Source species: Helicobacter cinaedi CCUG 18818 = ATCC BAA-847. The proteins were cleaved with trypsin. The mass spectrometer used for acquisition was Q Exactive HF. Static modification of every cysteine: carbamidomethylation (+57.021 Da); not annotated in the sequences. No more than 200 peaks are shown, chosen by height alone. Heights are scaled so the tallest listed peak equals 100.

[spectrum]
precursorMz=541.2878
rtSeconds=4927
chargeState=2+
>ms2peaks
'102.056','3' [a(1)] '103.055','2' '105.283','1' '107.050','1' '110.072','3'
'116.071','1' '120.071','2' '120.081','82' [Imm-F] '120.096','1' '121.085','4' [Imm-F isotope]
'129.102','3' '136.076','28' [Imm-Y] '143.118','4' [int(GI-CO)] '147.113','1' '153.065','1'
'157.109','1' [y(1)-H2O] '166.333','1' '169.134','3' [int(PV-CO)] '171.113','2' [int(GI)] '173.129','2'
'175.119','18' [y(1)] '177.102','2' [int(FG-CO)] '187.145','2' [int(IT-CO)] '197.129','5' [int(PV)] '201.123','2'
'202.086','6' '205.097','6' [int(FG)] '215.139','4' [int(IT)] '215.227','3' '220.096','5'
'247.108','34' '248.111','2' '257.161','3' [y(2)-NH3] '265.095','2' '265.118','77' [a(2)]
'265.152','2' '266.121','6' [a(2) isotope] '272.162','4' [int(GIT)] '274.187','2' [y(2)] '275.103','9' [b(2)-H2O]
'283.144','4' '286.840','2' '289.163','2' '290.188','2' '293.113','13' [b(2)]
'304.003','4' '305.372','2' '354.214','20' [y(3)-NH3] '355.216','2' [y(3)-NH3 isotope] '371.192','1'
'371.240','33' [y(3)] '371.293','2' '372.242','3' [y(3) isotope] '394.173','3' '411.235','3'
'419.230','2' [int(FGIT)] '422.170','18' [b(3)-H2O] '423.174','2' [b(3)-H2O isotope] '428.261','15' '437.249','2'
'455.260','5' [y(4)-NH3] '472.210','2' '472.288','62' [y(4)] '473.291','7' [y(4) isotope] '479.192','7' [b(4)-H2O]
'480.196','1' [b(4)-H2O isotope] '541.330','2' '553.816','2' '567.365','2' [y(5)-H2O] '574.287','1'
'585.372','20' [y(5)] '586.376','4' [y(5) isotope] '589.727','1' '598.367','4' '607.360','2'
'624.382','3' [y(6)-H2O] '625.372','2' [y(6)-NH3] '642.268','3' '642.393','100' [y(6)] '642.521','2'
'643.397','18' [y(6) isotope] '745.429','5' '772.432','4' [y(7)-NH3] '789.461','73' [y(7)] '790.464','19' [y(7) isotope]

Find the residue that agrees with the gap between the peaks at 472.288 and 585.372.
Gap of 113.084 observed, consistent with residue mass 113.084 for leucine or isoleucine (L/I).

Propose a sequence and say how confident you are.
EYFGITPVR
Probability: 99%

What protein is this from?
Large ribosomal subunit protein uL23 (rplW, A0AAI8MLD9), residues 44 to 52.